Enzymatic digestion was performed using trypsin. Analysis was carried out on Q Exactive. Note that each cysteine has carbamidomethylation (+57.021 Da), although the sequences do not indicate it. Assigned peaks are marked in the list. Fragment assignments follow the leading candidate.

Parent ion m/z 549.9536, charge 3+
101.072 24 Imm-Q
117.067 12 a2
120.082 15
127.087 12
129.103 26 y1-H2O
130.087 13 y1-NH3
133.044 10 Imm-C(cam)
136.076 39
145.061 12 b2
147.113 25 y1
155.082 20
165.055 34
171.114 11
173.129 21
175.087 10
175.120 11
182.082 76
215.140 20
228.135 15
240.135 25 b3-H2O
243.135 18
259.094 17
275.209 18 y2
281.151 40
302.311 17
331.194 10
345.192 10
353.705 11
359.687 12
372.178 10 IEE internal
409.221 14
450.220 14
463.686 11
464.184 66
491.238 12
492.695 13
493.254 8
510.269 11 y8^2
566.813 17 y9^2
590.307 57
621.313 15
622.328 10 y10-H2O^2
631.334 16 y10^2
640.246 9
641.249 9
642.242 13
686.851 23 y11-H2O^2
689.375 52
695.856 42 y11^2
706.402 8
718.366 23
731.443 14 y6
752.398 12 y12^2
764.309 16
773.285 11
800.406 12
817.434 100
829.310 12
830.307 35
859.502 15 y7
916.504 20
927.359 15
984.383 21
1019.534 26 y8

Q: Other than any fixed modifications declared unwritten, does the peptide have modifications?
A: No, there is none to report.

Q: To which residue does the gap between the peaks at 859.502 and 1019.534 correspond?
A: The residue matching the gap of 160.032 is cysteine (C) with carbamidomethylation, residue mass 160.031.

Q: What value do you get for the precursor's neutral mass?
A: 1646.839 Da, i.e. (m/z − 1.00728) × 3.

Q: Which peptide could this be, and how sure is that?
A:
#1 GSIEELCQNQTIKK [very high]

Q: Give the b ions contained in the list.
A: b2.